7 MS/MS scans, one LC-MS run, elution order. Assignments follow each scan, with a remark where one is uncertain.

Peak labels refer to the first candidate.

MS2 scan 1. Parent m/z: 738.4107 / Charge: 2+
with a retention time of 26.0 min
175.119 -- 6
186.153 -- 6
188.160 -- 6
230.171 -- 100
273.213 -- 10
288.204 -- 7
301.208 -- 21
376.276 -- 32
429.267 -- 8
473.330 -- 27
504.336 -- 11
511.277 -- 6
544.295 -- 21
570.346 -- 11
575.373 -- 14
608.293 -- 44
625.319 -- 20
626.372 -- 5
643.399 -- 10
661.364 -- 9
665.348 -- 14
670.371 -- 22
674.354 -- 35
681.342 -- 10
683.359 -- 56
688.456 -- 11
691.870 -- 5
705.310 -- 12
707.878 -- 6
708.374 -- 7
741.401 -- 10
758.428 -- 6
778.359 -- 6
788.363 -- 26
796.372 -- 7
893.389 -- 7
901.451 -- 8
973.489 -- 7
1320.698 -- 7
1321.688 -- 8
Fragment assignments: tag ion = 230.171 | y1 = 376.276 | b5 = 788.363 | b1 = 301.208 | b3 = 544.295 | y3 = 575.373 | y2 = 504.336 | y4 = 688.456 | a1 = 273.213 | b2 = 429.267 | b6 = 901.451
Best match: (tmt)-AQDEDIAQK(tmt)
Confidence in the match: moderate, 75%
Neutral mass: 1474.807 Da

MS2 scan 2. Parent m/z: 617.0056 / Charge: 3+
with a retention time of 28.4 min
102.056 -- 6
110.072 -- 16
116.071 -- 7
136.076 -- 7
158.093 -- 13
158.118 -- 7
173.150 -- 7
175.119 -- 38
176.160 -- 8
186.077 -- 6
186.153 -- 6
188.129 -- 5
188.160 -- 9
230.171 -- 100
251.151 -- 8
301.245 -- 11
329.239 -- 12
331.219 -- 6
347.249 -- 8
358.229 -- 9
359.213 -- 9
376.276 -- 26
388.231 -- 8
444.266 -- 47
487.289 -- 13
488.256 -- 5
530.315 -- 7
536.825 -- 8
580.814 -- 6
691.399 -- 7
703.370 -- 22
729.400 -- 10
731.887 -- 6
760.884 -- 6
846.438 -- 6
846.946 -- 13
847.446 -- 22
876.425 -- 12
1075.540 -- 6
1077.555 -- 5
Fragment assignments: tag ion = 230.171 | b2 = 444.266 | y1 = 175.119 | y10++ = 703.370 | y1-NH3 = 158.093 | b5++ = 487.289 | y7 = 876.425 | b1 = 329.239 | a1 = 301.245 | y3 = 388.231 | b6++ = 536.825 | internal DGK(tmt) = 530.315 | Imm-E = 102.056 | y11++ = 760.884
Best match: (tmt)-VDGK(tmt)DVM(diox)PEVNR
Confidence in the match: strong, 90%
Precursor mass error: +7.2 ppm
Backbone bonds with an ion: 6 of 11
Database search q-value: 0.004
Neutral mass: 1847.995 Da

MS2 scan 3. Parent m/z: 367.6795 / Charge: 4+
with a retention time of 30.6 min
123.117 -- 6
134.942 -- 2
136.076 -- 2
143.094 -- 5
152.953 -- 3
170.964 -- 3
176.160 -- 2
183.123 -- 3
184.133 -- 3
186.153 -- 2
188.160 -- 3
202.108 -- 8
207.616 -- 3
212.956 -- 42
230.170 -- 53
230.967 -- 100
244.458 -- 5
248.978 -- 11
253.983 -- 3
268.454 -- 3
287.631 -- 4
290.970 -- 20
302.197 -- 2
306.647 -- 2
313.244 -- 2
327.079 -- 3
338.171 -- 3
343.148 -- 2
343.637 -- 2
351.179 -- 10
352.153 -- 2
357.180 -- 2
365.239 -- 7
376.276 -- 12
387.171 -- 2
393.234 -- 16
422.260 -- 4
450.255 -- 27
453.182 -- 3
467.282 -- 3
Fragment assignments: tag ion = 230.170 | b2 = 450.255 | b1 = 393.234 | y1 = 376.276 | a1 = 365.239 | a2 = 422.260 | y5++ = 453.182 | y3++ = 352.153 | Imm-Y = 136.076 | y3-H2O++ = 343.148
Best match: (tmt)-YGISDEC(cam)K(tmt) with a potassium ion in place of a proton (+37.956 Da) (unlocalised)
Confidence in the match: strong, 90%
Source protein: Titin (Ttn, A2ASS6)
Protein positions: 17368-17375
Neutral mass: 1466.689 Da

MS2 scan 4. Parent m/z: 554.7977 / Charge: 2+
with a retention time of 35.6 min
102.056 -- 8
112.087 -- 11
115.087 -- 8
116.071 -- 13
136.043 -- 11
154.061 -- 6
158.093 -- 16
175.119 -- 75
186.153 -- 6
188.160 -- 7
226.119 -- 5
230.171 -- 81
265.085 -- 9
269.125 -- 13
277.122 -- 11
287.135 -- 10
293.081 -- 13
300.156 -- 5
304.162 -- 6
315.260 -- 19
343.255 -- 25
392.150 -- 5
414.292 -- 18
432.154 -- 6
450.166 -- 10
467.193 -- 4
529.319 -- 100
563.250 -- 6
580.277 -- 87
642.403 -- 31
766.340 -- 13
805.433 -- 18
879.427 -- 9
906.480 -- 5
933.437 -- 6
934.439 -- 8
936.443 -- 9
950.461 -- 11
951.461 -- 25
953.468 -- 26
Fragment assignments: b3 = 529.319 | y4 = 580.277 | tag ion = 230.171 | y1 = 175.119 | b4 = 642.403 | b1 = 343.255 | a1 = 315.260 | b2 = 414.292 | b5 = 805.433 | y1-NH3 = 158.093 | internal M(diox)E = 293.081 | y6 = 766.340 | internal LM(diox) = 277.122 | Imm-R-NH3 = 112.087 | y2-NH3 = 287.135 | y3-NH3 = 450.166 | internal M(diox)E-CO = 265.085 | Imm-E = 102.056 | y4-NH3 = 563.250 | y2 = 304.162 | internal DLM(diox) = 392.150 | internal ADL = 300.156 | y3 = 467.193
Best match: (tmt)-LADLM(diox)ER
Confidence in the match: strong, 90%
Precursor mass error: +1.0 ppm
Backbone bonds with an ion: 6 of 6
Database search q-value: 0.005
Neutral mass: 1107.581 Da

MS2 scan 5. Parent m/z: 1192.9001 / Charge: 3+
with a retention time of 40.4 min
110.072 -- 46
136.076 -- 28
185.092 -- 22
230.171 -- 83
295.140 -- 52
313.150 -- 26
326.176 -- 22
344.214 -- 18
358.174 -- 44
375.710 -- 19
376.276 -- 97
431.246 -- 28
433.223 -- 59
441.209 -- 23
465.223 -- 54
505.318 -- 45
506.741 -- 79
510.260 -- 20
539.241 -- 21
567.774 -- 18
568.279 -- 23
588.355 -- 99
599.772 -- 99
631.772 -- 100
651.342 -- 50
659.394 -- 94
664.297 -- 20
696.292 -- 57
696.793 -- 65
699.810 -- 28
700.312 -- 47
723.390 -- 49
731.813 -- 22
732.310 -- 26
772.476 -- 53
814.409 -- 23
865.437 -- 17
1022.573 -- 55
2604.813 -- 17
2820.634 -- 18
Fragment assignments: b9++ = 631.772 | y3-CH4SO = 588.355 | y1 = 376.276 | y4-CH4SO = 659.394 | tag ion = 230.171 | b10++ M+1 = 696.793 | b10++ = 696.292 | y7-CH4SO = 1022.573 | y5-CH4SO = 772.476 | internal PSQ-H2O = 295.140 | y4 = 723.390 | Imm-H = 110.072 | y2 = 505.318 | Imm-Y = 136.076 | b2 = 431.246 | internal PSQ = 313.150 | b11++ M+1 = 732.310 | internal PSQQ = 441.209 | b11++ = 731.813 | b1 = 344.214
Best match: (tmt)-NSMHVDM(diox)ADEAYSIGPAPSQQSYLAM(ox)EK(tmt)
Confidence in the match: very weak, 20%
Alternatives: (tmt)-NSM(diox)HVDMADEAYSIGPAPSQQSYLAM(ox)EK(tmt) [very weak, 15%]
Too few site-determining ions to place the modification firmly.
Neutral mass: 3575.678 Da

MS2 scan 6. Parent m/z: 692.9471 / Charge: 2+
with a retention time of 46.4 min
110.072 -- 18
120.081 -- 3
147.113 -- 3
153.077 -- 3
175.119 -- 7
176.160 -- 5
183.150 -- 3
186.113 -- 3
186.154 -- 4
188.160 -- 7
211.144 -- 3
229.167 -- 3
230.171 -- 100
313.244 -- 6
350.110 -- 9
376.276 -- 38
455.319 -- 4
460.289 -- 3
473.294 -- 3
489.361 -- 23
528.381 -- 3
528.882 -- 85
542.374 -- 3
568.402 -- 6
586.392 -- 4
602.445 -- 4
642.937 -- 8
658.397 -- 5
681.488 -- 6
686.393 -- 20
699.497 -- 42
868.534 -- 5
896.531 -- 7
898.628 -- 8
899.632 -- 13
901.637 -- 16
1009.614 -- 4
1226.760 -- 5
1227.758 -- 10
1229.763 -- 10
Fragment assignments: tag ion = 230.171 | y4 = 699.497 | y1 = 376.276 | y2 = 489.361 | b3 = 686.393 | b5 = 896.531 | y4-H2O = 681.488 | a5 = 868.534 | a3 = 658.397 | y3 = 602.445 | b6 = 1009.614
Best match: (tmt)-IDK(succ)PILK(tmt)
Confidence in the match: strong, 90%
Precursor mass error: +3.9 ppm
Backbone bonds with an ion: 4 of 6
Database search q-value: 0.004
Source protein: Large ribosomal subunit protein uL2 (Rpl8, P62918)
Protein positions: 175-181
Neutral mass: 1383.880 Da

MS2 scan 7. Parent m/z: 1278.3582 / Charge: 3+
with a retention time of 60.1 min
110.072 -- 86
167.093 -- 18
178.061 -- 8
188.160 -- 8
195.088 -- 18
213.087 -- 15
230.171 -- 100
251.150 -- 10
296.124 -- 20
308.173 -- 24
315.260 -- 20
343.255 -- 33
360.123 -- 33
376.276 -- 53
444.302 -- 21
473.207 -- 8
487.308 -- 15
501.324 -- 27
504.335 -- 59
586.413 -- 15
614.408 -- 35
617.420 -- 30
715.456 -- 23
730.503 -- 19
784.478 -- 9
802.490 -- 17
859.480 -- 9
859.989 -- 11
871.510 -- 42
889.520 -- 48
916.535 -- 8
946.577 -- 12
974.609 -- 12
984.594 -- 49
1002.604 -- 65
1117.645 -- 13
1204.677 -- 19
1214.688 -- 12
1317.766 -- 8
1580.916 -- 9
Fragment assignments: tag ion = 230.171 | Imm-H = 110.072 | b8 = 1002.604 | y2 = 504.335 | y1 = 376.276 | b8-H2O = 984.594 | b7 = 889.520 | b7-H2O = 871.510 | b4 = 614.408 | b1 = 343.255 | internal PDM(ox) = 360.123 | y3 = 617.420 | b3 = 501.324 | internal LGH = 308.173 | b5 = 715.456 | b2 = 444.302 | a1 = 315.260 | y4 = 730.503 | y9 = 1204.677 | internal GH = 195.088 | internal GH-CO = 167.093 | b6 = 802.490 | internal PD = 213.087 | a4 = 586.413 | y2-NH3 = 487.308 | y8 = 1117.645 | y6 = 946.577 | a8 = 974.609 | b10 = 1214.688 | internal HL = 251.150 | b14-CH4SO = 1580.916 | b6-H2O = 784.478 | y10 = 1317.766 | internal IPDM(ox) = 473.207
Best match: (tmt)-LTGLTSSIPDM(ox)ILGHLFSQEELSGNSELIQK(tmt) as its M+1 isotope
Confidence in the match: strong, 95%
Backbone bonds with an ion: 17 of 30
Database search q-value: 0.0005
Source protein: Protein NDRG2 (Ndrg2, Q9QYG0)
Protein positions: 186-216
Neutral mass: 3832.053 Da (M+1 peak)

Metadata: The sample was sourced from Mus musculus. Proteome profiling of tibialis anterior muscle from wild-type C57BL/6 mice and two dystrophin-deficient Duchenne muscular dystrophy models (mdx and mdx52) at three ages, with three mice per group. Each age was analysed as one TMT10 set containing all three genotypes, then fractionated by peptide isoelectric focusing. Peptides were produced with trypsin as the protease. Acquisition details: instrument Q Exactive, fragmentation HCD.